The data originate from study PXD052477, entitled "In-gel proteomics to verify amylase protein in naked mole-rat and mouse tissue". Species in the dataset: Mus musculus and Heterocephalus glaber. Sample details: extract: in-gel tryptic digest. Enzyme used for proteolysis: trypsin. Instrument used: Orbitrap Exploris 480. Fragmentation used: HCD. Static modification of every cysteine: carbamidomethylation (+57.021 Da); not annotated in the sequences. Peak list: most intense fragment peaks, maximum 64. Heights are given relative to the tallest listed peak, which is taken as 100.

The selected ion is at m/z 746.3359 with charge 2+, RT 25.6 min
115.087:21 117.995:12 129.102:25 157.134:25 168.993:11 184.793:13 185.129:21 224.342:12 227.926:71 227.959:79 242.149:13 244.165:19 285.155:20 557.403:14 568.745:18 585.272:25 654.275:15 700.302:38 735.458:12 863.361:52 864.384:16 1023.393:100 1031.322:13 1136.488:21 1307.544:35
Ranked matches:
- ALGNICYDSHEGR | 99%
Chemical formula: C61H94N20O22S
Monoisotopic mass: 1490.6572 Da
Matched intensity: 55%
Cleavages seen: 7 of 12
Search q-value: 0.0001
Measured neutral mass: 1490.657 Da
Interpreted peaks: y8 (1023.393); y7 (863.361); y6 (700.302); y11 (1307.544); a2 (157.134); y5 (585.272); b2 (185.129); y9 (1136.488); internal LGN (285.155); y9++ (568.745); y11++ (654.275); b3 (242.149)